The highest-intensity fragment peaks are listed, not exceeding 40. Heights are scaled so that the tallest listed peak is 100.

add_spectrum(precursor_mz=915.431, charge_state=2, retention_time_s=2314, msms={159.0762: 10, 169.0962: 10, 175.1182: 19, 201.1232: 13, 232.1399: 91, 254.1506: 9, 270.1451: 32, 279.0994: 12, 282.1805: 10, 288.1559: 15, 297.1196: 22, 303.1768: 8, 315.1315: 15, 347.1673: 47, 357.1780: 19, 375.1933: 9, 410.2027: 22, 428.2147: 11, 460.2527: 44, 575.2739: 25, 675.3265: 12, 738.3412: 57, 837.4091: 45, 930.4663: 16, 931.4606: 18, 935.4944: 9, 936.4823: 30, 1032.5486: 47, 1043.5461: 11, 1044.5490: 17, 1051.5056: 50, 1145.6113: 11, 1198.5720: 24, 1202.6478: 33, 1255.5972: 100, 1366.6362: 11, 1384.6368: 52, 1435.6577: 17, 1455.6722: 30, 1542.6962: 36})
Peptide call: SSLSAEGFDVVYDIN(deam)GR
Reliability: very strong, 99%
Alternatives: nothing close
Mods: deamidation on N15
Formula: C79H120N20O30
Monoisotopic mass: 1828.8479 Da
Matched intensity: 72%
Precursor neutral mass: 1828.847 Da
Order not fixed by the main ion series: S1-L3
Fragment matches:
- 159.0762: int. SA
- 175.1182: y1
- 201.1232: int. SL
- 232.1399: y2
- 270.1451: b3-18
- 279.0994: int. YD
- 288.1559: b3
- 347.1673: y3
- 357.1780: b4-18
- 428.2147: b5-18
- 460.2527: y4
- 575.2739: b6
- 738.3412: y6
- 837.4091: y7
- 936.4823: y8
- 1051.5056: y9
- 1198.5720: y10
- 1255.5972: b12
- 1366.6362: y12-18
- 1384.6368: y12
- 1455.6722: y13
- 1542.6962: y14

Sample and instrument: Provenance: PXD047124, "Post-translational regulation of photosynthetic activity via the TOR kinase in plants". Sample from Nicotiana benthamiana. The sample: material: leaf; treatment: biotin labelling; time: 30 min; extract: streptavidin enrichment of biotinylated proteins. Enzyme used for proteolysis: trypsin. Instrument: Q Exactive, HCD.